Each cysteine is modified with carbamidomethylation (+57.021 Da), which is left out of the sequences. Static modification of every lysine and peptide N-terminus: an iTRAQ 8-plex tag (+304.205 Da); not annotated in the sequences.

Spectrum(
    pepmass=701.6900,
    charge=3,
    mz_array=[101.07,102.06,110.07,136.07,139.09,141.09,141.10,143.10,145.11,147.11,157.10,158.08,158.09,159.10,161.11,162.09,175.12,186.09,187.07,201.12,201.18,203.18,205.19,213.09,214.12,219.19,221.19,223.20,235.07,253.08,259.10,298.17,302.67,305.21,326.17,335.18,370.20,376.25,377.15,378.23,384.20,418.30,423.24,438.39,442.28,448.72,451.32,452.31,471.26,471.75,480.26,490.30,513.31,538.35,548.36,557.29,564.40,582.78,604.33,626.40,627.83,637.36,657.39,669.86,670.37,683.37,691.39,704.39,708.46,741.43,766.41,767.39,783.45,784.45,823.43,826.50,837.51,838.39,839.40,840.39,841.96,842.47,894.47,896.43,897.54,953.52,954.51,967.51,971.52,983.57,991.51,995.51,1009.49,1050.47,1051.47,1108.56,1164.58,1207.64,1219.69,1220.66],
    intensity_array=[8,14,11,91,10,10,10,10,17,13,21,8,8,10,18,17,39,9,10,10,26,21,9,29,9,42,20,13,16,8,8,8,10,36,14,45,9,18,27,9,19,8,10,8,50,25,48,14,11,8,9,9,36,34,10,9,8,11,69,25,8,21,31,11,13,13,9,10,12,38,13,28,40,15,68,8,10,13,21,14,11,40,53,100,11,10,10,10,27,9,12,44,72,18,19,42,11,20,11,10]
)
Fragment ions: [(896.43, "b5"), (136.07, "immonium Y"), (1009.49, "y9"), (604.33, "b3"), (823.43, "y7"), (894.47, "y8"), (995.51, "b6"), (1108.56, "y10"), (175.12, "y1"), (305.21, "intact tag"), (767.39, "b4"), (637.36, "y5"), (1207.64, "y11"), (376.25, "b1"), (102.06, "immonium E"), (766.41, "y6"), (423.24, "y3"), (967.51, "a6"), (490.30, "b2"), (158.09, "y1-NH3")]
Sequence: ANNYEVVDAGETITFR
P(correct): 99%
PTMs: only the fixed ones | Calculated monoisotopic mass: 2102.0587 Da | Mass error: -5.0 ppm | Intensity explained: 37% | Bonds covered: 13 of 15 | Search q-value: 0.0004 | Protein: Uncharacterized protein (PHATRDRAFT_42329, B7GC58) | Position in protein: 99-114 | Residues the ladder does not order: T12-I13, T14-F15

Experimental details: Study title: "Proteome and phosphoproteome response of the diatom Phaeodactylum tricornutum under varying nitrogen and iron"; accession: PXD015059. The sample analysed here came from Phaeodactylum tricornutum. Proteins were cut into peptides with trypsin. The instrument in this experiment was LTQ Orbitrap Velos.